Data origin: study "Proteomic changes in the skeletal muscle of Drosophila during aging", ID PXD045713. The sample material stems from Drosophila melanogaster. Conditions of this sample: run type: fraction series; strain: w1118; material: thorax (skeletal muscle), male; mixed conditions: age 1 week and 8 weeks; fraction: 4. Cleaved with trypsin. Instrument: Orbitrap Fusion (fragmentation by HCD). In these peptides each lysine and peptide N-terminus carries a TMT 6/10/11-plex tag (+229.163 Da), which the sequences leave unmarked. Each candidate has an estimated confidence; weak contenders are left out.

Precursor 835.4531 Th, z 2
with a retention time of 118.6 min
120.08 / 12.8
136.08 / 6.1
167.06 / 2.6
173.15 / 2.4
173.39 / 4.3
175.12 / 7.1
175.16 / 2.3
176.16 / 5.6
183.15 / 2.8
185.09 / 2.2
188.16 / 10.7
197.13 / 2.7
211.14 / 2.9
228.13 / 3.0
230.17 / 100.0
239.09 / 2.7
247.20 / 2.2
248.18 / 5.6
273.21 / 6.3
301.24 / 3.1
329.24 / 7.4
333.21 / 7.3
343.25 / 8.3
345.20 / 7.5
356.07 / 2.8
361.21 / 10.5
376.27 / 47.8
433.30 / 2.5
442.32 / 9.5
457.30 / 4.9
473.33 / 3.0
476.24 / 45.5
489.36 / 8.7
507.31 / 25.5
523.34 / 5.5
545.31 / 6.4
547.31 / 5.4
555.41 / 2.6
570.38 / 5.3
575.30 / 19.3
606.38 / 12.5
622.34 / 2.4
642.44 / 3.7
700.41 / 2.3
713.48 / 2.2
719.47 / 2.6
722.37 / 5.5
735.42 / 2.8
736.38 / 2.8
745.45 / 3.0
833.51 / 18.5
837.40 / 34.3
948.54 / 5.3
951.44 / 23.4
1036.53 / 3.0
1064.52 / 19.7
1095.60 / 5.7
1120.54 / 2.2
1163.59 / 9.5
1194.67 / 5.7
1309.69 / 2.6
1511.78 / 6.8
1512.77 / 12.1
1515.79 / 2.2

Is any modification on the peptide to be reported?
Nope.

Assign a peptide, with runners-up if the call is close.
MDVFDNLVMK (0.99)

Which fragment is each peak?
376.27 y1, 507.31 y2, 606.38 y3, 719.47 y4, 833.51 y5, 948.54 y6, 1095.60 y7, 1194.67 y8, 1309.69 y9, 361.21 b1, 476.24 b2, 575.30 b3, 722.37 b4, 837.40 b5, 951.44 b6, 1064.52 b7, 1163.59 b8, 333.21 a1, 547.31 a3, 1036.53 a7, 228.13 NL internal, 120.08 imm. F, 230.17 cleaved tag

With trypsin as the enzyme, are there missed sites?
No missed sites.